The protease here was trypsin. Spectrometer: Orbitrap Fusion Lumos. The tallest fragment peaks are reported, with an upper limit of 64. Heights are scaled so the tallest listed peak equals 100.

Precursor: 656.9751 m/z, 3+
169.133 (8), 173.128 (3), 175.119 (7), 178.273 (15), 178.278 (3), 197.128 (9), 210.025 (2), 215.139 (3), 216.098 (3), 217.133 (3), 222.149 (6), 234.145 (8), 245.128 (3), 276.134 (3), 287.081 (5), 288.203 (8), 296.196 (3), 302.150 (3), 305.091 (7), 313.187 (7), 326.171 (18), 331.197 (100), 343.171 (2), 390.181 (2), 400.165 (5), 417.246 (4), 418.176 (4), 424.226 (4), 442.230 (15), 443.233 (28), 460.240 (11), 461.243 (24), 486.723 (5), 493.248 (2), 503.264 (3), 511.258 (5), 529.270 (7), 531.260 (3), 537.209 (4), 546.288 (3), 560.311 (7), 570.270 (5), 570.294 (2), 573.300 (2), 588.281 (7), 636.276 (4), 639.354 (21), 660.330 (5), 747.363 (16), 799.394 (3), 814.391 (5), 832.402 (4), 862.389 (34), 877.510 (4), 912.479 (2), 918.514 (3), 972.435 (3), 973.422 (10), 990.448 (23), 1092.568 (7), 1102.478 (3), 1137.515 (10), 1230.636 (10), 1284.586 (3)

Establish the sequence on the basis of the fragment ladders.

The precursor is at m/z 656.9751, its charge is 3+, and its neutral mass is 1967.903 Da.

y ladder (C-terminus first), start = water + proton (19.018):
y1 175.119: +156.101 = R
y2 288.203: +113.084 = L/I
y3 417.246: +129.043 = E
y4 546.288: +129.042 = E
y5 660.330: +114.042 = N
y6 747.363: +87.033 = S
y7 862.389: +115.026 = D
y8 990.448: +128.059 = Q
y9 1137.515: +147.067 = F
y10 1284.586: +147.071 = F
From the last y ion to the whole peptide (MH+): 684.32 = a gap, left open

The b series is read from the N-terminus and starts from a proton (1.007):
b 305.091: +304.084 = a gap, left open
b 418.176: +113.085 = L/I
b 531.260: +113.084 = L/I
b 588.281: +57.021 = G
b 832.402: +244.121 = possibly F + P, or L/I + M

Across the two ladders, b 588.281 to the complement of y 1284.586: 97.05 = P

Combined: {304.084}LLGPFFQDSNEELR. These steps give only the mass of each gap. L stands for leucine or isoleucine, which have the same mass.

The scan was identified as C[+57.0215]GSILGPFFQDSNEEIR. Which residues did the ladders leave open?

The gap of 304.084 is C[+57.0215]GS, calculated 304.084.
The peptide's calculated mass is 1967.905 Da.

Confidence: firm, 99%
Assigned peaks:
- y1, 175.12
- b3-H2O, 287.08
- y2, 288.20
- int. GPF, 302.15
- b3, 305.09
- a4, 390.18
- b4-H2O, 400.17
- y3, 417.25
- b4, 418.18
- y8-H2O^2+, 486.72
- a5, 503.26
- b5, 531.26
- y4, 546.29
- b6-H2O, 570.27
- b6, 588.28
- y5, 660.33
- y6, 747.36
- b8-H2O, 814.39
- b8, 832.40
- y7, 862.39
- y8-H2O, 972.44
- y8-NH3, 973.42
- y8, 990.45
- y9, 1137.52
- y10, 1284.59